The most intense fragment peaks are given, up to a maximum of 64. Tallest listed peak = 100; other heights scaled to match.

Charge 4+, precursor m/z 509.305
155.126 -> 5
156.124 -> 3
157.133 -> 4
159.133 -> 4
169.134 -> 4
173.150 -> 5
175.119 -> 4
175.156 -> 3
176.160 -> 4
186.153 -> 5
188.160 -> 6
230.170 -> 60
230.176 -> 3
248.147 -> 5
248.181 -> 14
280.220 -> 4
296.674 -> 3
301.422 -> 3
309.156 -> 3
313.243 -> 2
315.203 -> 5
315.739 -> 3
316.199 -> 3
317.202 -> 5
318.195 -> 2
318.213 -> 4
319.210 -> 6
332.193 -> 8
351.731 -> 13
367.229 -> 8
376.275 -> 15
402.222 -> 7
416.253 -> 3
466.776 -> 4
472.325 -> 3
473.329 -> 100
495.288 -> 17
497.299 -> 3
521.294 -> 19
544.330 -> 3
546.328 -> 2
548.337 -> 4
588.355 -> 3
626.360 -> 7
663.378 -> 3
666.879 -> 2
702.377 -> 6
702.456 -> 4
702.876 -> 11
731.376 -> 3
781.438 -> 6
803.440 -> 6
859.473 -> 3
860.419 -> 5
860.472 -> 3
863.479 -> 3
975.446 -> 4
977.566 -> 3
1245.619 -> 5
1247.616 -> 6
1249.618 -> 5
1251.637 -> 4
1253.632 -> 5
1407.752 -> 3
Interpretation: [+229.1629]-K[+229.1629]DEEK[+229.1629]EDPK[+229.1629] (99%)
Formula: C78[13C]16H156N16[15N]4O28; Calculated mass: 2033.1816 Da; Bonds covered: 5 of 8; From protein: Nucleosome assembly protein 1-like 1 (Nap1l1, P28656); Protein positions: 157-165; Species: Mus musculus; Measured neutral mass: 2033.191 Da
Assignments:
- 230.170: cleaved tag
- 351.731: b2++
- 376.275: y1+
- 416.253: b3++
- 473.329: y2+
- 521.294: b7+++
- 588.355: y3+
- 666.879: y7++
- 702.456: b2+
- 731.376: internal-DEEK[+229.1629]
- 781.438: b7++

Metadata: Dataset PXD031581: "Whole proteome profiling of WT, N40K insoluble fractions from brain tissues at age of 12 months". The sample was obtained from Mus musculus. Experimental condition: run type: fraction series; material: hippocampus; time: 12 months of age; extract: RIPA-insoluble fraction (8 M urea, 2% SDS); tmt mix: wild type and N40K transgenic; fraction: 33. Proteins were cut into peptides with trypsin. Fragmentation: HCD; instrument: Q Exactive HF.